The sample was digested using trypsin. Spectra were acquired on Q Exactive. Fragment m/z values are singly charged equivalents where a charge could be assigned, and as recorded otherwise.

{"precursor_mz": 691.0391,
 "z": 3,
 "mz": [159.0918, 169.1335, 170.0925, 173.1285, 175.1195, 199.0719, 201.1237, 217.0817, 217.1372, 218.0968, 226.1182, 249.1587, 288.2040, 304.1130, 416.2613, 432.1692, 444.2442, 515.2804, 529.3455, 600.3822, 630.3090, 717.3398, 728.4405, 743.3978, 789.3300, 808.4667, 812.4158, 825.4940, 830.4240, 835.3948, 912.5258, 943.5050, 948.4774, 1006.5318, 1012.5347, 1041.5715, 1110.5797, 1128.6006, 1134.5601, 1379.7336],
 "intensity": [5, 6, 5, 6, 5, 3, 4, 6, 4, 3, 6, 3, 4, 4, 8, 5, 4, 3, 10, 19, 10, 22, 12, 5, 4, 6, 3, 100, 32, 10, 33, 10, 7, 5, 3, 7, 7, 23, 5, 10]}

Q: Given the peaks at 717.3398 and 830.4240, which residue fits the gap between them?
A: That is a gap of 113.0842, so it matches leucine or isoleucine (L/I) (residue mass 113.0841).

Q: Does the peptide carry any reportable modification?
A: No modification to report.

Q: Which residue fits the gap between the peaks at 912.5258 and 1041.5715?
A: The two peaks differ by 129.0457; this matches glutamate (E), residue mass 129.0426.

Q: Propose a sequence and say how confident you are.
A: SLKDASDILSESPQAIQLR
Reliability: 0.99

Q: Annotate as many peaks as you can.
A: 175.1195 (y1+ +R); 288.2040 (y2+ +L); 416.2613 (y3+ +Q); 529.3455 (y4+ +I); 600.3822 (y5+ +A); 728.4405 (y6+ +Q); 825.4940 (y7+ +P); 912.5258 (y8+ +S); 1041.5715 (y9+ +E); 1128.6006 (y10+ +S); 201.1237 (b2+ +SL); 444.2442 (b4+ +KD); 515.2804 (b5+ +A); 717.3398 (b7+ +SD); 830.4240 (b8+ +I); 943.5050 (b9+ +L); 808.4667 (y7-NH3+); 1110.5797 (y10-H2O+); 812.4158 (b8-H2O+); 1012.5347 (b10-H2O+); 173.1285 (a2+); 199.0719 (int(SE-H2O)); 217.0817 (int(SE)); 226.1182 (int(PQ)); 304.1130 (int(SES))